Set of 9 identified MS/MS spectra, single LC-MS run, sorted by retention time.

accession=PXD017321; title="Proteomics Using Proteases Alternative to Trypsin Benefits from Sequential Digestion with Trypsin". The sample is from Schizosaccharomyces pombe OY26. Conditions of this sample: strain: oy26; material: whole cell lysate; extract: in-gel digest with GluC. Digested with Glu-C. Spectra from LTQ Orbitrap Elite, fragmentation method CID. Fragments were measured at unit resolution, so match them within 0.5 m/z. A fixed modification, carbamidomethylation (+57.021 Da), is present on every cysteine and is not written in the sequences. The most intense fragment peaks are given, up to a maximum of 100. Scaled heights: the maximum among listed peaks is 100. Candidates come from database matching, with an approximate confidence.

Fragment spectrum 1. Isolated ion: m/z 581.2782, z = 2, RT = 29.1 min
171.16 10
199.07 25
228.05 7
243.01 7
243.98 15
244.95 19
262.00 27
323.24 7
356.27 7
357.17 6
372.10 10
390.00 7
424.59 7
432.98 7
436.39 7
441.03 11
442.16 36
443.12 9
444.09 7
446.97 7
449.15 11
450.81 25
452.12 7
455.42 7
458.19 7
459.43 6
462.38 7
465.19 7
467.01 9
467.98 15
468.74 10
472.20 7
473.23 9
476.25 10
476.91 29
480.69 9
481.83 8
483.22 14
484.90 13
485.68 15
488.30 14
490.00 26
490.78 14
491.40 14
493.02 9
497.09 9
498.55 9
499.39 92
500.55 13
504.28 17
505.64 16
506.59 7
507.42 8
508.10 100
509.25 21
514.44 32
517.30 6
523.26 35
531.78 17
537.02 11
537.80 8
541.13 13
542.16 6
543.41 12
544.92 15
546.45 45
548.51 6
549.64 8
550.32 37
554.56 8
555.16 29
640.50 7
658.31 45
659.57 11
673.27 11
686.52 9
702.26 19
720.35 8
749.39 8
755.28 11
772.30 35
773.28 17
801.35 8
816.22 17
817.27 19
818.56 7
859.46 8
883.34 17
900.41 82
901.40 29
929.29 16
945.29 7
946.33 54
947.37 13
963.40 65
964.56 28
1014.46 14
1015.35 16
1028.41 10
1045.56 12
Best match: VVSRTDNQNE [0.99]
Precursor mass error: -0.3 ppm
Intensity explained: 35%
Cleavages seen: 7 of 9
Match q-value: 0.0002
Protein: Protein hob1 (hob1, O74352)
Identified fragments: a2 171.16; b2 199.07; y2-H2O 243.98; y2 262.00; y3-H2O 372.10; y3 390.00; b4 442.16; b4 isotope 443.12; y4 504.28; y9++ 531.78; b6 658.31; y6 720.35; b7-NH3 755.28; b7 772.30; b7 isotope 773.28; b8-NH3 883.34; b8 900.41; b8 isotope 901.40; y8-H2O 945.29; y8-NH3 946.33; y8-NH3 isotope 947.37; y8 963.40; y8 isotope 964.56; b9 1014.46

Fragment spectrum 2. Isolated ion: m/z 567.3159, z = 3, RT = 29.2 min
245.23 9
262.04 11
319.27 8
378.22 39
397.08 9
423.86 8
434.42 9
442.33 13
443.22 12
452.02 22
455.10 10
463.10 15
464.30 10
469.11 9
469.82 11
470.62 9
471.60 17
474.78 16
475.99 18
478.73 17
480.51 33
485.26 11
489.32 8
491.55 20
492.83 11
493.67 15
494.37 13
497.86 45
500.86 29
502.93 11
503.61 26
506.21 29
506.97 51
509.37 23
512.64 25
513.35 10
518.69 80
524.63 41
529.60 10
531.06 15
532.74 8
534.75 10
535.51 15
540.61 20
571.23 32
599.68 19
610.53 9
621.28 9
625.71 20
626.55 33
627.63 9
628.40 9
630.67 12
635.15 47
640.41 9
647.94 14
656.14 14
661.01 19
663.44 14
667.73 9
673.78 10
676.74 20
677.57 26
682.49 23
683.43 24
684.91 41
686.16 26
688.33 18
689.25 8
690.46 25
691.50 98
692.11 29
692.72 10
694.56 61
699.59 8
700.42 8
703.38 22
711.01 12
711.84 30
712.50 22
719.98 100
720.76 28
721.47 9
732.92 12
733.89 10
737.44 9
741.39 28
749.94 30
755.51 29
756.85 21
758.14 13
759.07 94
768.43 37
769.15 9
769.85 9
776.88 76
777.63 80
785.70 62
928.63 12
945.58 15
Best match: ALKKKADQEKQIGNE [0.99]
Precursor mass error: -0.3 ppm
Intensity explained: 31%
Cleavages seen: 10 of 14
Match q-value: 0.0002
Protein: Heat shock protein sti1 homolog (sti1, Q9USI5)
Identified fragments: y2 262.04; y3 319.27; b7++ 378.22; b8++ 442.33; b13+++ 480.51; b9++ 506.97; b14+++ 518.69; b10++ 571.23; b11++ 635.15; b6 640.41; y6 688.33; y6 isotope 689.25; b12++ 691.50; y12++ 694.56; b13++ 719.98; b7 755.51; b14++ 776.88; y8 945.58

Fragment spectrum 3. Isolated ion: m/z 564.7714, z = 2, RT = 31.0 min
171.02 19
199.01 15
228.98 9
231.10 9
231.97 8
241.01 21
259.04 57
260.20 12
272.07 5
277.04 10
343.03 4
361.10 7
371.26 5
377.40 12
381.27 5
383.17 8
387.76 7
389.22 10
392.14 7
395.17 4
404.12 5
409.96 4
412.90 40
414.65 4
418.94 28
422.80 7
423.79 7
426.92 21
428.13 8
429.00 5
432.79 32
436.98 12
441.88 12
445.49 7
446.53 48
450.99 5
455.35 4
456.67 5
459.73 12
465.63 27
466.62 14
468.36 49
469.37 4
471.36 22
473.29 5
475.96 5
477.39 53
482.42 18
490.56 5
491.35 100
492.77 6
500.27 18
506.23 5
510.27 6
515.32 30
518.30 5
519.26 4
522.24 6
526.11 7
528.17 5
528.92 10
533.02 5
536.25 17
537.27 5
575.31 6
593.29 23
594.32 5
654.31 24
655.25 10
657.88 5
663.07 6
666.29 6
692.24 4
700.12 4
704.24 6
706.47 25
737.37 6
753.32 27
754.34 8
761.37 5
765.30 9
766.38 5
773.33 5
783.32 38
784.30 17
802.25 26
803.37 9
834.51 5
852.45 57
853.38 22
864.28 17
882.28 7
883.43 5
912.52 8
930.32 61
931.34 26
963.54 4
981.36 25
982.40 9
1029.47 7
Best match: VVKHECVEE [0.99]
Precursor mass error: +0.1 ppm
Intensity explained: 40%
Cleavages seen: 7 of 8
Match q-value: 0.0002
Protein: Spermidine synthase (SPBC12C2.07c, Q09741)
Identified fragments: a2 171.02; b2 199.01; y2-H2O 259.04; y2 277.04; y7++ 465.63; b8++ 491.35; y8++ 515.32; y4 536.25; y4 isotope 537.27; b5-H2O 575.31; b5 593.29; b5 isotope 594.32; b6 753.32; b6 isotope 754.34; y6 802.25; y6 isotope 803.37; b7 852.45; b7 isotope 853.38; y7 930.32; y7 isotope 931.34; b8 981.36; b8 isotope 982.40; y8 1029.47

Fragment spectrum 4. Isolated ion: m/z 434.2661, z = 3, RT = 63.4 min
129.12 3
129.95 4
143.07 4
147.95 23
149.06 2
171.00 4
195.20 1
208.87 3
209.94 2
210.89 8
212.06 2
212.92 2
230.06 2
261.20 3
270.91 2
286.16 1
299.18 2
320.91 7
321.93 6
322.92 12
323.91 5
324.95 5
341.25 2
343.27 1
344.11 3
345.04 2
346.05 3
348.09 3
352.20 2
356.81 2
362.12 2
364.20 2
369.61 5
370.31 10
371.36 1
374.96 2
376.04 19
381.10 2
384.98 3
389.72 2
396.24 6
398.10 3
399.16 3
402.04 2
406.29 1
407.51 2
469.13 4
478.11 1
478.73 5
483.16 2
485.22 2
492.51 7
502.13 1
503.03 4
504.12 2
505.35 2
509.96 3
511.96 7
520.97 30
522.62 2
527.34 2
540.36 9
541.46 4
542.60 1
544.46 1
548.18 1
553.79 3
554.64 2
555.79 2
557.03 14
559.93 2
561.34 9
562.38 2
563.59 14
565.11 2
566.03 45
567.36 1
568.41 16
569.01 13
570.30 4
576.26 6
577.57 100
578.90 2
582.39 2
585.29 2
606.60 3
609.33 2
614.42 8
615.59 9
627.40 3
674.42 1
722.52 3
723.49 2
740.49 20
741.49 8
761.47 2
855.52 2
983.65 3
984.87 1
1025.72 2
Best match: AVKLQSIKTAIE [0.99]
Precursor mass error: +0.2 ppm
Intensity explained: 52%
Cleavages seen: 7 of 11
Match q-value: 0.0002
Protein: T-complex protein 1 subunit gamma (cct3, O74341)
Identified fragments: a2 143.07; y1 147.95; b2 171.00; y2 261.20; b10++ 520.97; b5 540.36; b5 isotope 541.46; y10-H2O++ 557.03; y5 561.34; y5 isotope 562.38; y10++ 566.03; b11-H2O++ 568.41; b11++ 577.57; y11++ 615.59; b6 627.40; b7 740.49; b7 isotope 741.49; y7 761.47

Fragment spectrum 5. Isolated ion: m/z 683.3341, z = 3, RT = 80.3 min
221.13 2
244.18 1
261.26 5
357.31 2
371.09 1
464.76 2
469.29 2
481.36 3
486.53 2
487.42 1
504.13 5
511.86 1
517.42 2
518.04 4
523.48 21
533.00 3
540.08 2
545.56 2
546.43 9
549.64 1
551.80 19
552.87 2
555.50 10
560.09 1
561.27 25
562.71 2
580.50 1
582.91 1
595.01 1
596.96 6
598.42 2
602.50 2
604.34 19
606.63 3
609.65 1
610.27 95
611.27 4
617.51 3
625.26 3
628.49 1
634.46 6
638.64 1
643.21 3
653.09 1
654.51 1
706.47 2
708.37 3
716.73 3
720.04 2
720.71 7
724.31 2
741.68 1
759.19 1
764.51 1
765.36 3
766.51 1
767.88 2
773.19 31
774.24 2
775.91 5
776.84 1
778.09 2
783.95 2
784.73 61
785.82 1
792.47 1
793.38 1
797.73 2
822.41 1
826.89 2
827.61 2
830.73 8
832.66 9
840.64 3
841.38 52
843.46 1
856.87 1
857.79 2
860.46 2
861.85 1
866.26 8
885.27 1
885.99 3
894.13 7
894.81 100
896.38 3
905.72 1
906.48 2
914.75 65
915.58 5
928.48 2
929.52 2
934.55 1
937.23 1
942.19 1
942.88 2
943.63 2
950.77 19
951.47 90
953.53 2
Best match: GYPGARYYGGNKFIDQIE [0.99]
Precursor mass error: +0.3 ppm
Intensity explained: 50%
Cleavages seen: 8 of 17
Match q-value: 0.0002
Protein: Probable serine hydroxymethyltransferase, cytosolic (SPAC24C9.12c, O13972)
Identified fragments: b2 221.13; y2 261.26; y9-H2O++ 523.48; y10-H2O++ 551.80; y10++ 561.27; y16-H2O+++ or y16-NH3+++ 604.34; y16+++ 610.27; y5 617.51; b7 765.36; b7 isotope 766.51; b14++ 773.19; b15++ 830.73; b16++ 894.81; y16++ 914.75; b17++ 950.77

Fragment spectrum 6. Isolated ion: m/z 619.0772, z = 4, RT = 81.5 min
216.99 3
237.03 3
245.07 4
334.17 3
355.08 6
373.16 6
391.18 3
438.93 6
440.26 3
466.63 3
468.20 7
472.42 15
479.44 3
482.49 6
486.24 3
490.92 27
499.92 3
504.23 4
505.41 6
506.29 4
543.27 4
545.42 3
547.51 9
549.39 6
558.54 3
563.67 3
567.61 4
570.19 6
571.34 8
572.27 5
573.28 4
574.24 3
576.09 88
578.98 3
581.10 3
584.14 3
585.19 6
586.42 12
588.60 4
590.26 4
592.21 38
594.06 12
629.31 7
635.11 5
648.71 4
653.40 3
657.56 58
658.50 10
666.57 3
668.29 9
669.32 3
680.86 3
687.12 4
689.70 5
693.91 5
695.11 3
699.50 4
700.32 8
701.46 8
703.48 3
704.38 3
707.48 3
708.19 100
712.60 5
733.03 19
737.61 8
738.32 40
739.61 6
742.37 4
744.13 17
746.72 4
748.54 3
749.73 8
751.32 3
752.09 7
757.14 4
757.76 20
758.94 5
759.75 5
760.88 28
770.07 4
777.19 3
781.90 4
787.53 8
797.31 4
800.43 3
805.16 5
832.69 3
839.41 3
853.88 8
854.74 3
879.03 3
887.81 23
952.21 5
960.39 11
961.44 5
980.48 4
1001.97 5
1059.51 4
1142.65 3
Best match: MLQVVEPYVTYGIPNHKTVRE [0.99]
Precursor mass error: -1.5 ppm
Intensity explained: 57%
Cleavages seen: 13 of 20
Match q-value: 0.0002
Protein: Large ribosomal subunit protein uL30B (rpl702, P25457)
Identified fragments: b2 245.07; b3 373.16; b4 or y12+++ 472.42; y8++ 490.92; y4 504.23; y9++ 547.51; b5 571.34; y10++ 576.09; y15+++ 592.21; y11++ 657.56; y17+++ 668.29; b6 700.32; y18+++ 701.46; y12++ 708.19; b13-H2O++ 738.32; y19+++ 744.13; y13++ 757.76; b7 797.31; y15++ 887.81; b8 960.39; b8 isotope 961.44; y8 980.48; b9 1059.51

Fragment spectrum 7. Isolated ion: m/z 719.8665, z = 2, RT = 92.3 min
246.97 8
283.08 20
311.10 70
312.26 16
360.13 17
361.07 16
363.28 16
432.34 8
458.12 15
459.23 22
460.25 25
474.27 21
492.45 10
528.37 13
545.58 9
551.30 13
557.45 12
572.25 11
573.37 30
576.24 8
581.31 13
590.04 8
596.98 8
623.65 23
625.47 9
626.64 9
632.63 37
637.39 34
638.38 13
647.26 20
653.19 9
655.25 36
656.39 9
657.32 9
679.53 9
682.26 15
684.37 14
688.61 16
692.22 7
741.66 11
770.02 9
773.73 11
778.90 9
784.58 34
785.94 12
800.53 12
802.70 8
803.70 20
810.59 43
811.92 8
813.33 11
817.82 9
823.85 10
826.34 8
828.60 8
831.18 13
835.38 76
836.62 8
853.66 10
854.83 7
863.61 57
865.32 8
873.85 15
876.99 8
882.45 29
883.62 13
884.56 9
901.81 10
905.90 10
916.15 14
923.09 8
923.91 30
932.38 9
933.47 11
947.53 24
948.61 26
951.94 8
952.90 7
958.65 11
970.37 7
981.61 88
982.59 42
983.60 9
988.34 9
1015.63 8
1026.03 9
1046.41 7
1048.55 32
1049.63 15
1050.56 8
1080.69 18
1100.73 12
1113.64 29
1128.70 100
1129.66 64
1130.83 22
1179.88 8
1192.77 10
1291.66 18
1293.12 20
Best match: IGGYTYKVVFYE [0.99]
Precursor mass error: +0.3 ppm
Intensity explained: 36%
Cleavages seen: 8 of 11
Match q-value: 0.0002
Protein: Glucosidase 2 subunit beta (gtb1, Q9USH8)
Identified fragments: y2 311.10; a4 363.28; y3 458.12; b5-H2O 474.27; b6-H2O or b11-H2O++ 637.39; b6 655.25; y5 656.39; y6 784.58; b8 882.45; b8 isotope 883.62; y7 947.53; b9 981.61; b9 isotope 982.59; y8 1048.55; y8 isotope 1049.63; b10 1128.70; b10 isotope 1129.66; b11 1291.66

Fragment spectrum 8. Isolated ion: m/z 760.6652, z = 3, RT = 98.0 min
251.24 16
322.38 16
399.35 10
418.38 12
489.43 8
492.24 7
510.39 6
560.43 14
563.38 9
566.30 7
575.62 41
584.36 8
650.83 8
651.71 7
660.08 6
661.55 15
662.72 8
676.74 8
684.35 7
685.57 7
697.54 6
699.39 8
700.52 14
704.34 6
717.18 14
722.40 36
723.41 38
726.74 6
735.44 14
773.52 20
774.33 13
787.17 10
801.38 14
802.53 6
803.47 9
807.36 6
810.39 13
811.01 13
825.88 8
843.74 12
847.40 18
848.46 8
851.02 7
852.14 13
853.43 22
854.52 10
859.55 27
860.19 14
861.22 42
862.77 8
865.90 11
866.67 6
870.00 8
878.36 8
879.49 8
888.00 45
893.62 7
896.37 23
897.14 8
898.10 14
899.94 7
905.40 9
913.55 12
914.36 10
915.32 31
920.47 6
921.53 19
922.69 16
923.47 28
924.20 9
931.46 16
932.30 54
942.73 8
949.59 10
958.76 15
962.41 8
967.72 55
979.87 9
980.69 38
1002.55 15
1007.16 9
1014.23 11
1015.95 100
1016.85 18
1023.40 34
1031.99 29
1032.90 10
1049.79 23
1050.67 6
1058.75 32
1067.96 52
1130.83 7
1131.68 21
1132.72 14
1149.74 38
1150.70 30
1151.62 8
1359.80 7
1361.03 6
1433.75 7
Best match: GAGDWNTTGAAQTSDWTAAAEAQ [0.90]
Precursor mass error: +0.5 ppm
Intensity explained: 28%
Cleavages seen: 12 of 22
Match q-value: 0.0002
Protein: Small ribosomal subunit protein uS2A (rps001, Q9Y7L8)
Identified fragments: y4 418.38; y5 489.43; y6 560.43; b14-H2O++ 650.83; b14++ 660.08; y7 661.55; y7 isotope 662.72; b7-H2O 684.35; b15++ 717.18; b16-H2O++ 801.38; b8 803.47; b16++ 810.39; y8 847.40; y8 isotope 848.46; b9 860.19; b17++ 861.22; b18++ 896.37; b10 931.46; b19++ 932.30; y9 962.41; b20++ 967.72; b11 1002.55; b21++ 1031.99; b22-H2O++ 1058.75; b15 1433.75

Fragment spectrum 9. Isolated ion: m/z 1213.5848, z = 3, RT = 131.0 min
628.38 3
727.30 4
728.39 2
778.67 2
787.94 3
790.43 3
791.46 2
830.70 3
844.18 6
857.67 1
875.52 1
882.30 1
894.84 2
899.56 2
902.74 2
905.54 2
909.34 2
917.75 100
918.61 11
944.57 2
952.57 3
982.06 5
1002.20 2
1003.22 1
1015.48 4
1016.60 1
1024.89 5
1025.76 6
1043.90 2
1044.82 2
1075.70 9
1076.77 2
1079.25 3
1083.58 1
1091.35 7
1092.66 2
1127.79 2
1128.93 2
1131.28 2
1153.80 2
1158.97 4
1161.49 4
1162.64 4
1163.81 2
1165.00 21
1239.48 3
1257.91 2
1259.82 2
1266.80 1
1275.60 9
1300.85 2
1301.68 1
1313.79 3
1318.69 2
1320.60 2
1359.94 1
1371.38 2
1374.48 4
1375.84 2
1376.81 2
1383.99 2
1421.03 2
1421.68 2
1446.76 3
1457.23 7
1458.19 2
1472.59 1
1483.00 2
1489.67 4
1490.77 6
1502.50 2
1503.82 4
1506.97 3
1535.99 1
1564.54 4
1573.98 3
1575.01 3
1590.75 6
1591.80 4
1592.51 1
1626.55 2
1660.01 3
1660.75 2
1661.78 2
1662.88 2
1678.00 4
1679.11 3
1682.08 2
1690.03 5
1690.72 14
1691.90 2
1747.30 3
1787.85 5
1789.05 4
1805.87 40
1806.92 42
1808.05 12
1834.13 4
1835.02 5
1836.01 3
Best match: AGADVVDVATDSMSGLTSQPSFGAVLASVDGTDKQLE [0.99]
Precursor mass error: +0.6 ppm
Intensity explained: 48%
Cleavages seen: 10 of 36
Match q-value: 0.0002
Protein: Pyruvate carboxylase (pyr1, Q9UUE1)
Identified fragments: b7 628.38; b8 727.30; b8 isotope 728.39; y7 790.43; y7 isotope 791.46; y8 905.54; y18++ 917.75; y21++ 1075.70; y11 1162.64; y11 isotope 1163.81; y12 1275.60; b16 1489.67; b17 1590.75; b17 isotope 1591.80; b35++ 1690.03; b19 1805.87; b19 isotope 1806.92